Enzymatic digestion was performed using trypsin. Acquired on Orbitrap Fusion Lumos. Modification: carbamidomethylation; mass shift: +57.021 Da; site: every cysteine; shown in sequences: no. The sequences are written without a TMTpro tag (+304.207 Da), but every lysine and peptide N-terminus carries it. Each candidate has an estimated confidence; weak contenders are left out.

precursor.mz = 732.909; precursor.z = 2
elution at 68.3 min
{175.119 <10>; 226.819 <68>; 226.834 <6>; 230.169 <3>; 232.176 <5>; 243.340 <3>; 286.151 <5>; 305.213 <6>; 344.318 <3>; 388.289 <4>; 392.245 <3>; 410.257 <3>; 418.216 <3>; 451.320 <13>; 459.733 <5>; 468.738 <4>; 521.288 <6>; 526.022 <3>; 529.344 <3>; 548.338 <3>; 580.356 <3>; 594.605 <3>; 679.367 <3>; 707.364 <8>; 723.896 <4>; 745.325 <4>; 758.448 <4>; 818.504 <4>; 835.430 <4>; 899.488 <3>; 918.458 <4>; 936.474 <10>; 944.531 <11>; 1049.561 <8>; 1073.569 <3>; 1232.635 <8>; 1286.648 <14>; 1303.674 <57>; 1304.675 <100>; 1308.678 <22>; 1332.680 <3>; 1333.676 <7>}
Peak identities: 175.119 y1; 529.344 y4; 758.448 y6; 944.531 y7; 1073.569 y8; 392.245 b1; 521.288 b2; 707.364 b3; 835.430 b4; 936.474 b5; 1049.561 b6; 286.151 y2-NH3; 918.458 b5-H2O; 679.367 a3; 723.896 prec-H2O++; 305.213 whole tag
Call: SEWQTLIQR - 0.99
Modified residues: only the fixed ones
Chemical formula: C59[13C]7H106N16[15N]2O19
Calculated monoisotopic mass: 1463.8057 Da
Explained intensity: 20%
Cleavages seen: 7 of 8
Stretches of unproven order: I7-Q8